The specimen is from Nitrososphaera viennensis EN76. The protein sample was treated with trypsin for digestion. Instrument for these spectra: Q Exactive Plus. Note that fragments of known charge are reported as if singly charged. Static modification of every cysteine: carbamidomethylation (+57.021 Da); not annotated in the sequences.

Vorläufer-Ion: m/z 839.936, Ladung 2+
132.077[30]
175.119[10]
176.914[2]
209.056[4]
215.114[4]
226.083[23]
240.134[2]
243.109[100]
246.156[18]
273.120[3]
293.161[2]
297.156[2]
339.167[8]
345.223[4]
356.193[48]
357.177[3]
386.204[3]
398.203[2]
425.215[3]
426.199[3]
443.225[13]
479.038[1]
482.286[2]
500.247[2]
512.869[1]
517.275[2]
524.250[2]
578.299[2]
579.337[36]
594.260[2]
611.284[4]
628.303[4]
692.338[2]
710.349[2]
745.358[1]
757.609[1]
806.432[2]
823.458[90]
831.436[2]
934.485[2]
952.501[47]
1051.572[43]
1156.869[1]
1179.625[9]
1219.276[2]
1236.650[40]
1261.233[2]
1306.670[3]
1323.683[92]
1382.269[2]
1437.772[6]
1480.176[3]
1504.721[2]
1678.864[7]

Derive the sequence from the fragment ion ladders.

Neutral precursor mass: 1677.857 Da, from m/z 839.936 at charge 2+.

The y series is read from the C-terminus and starts from water plus a proton (19.018):
y1 175.119: +156.101 = R
y2 246.156: +71.037 = A
y3 345.223: +99.067 = V
y4 482.286: +137.063 = H
y5 579.337: +97.051 = P
y7 823.458: +244.121 = tentatively F + P, or L/I + M, order unknown
y8 952.501: +129.043 = E
y9 1051.572: +99.071 = V
y10 1179.625: +128.053 = Q
y11 1236.650: +57.025 = G
y12 1323.683: +87.033 = S
What remains between the final y ion and the whole peptide (MH+)? 355.18 = a stretch that the mass alone does not identify

From a start of one proton (1.007), the b ions read from the N-terminal end:
b2 243.109: +242.102 = tentatively N + Q, order unknown
b3 356.193: +113.084 = L/I
b4 443.225: +87.032 = S
b5 500.247: +57.022 = G
b6 628.303: +128.056 = Q

Sequence with mass gaps: (242.102 Da)LSGQVE(244.121 Da)PHVAR. Any L could be I.

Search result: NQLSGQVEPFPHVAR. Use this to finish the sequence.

- NQ: calculated 242.102, observed 242.102
- PF: calculated 244.121, observed 244.121
Its calculated mass is 1677.859 Da, and the precursor gives 1677.857.

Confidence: almost certain, 99%
Annotated peaks:
y(1) 175.119
y(2) 246.156
y(3) 345.223
y(4) 482.286
y(5) 579.337
y(7) 823.458
y(8) 952.501
y(9) 1051.572
y(10) 1179.625
y(11) 1236.650
y(12) 1323.683
b(2) 243.109
b(3) 356.193
b(4) 443.225
b(5) 500.247
b(6) 628.303
y(7)-NH3 806.432
y(8)-H2O 934.485
b(2)-NH3 226.083
b(3)-NH3 339.167
b(4)-H2O 425.215
b(4)-NH3 426.199
b(6)-NH3 611.284
b(7)-NH3 710.349
a(2) 215.114
prec 1678.864
SGQ internal 273.120
QVE internal 357.177
QLSG internal 386.204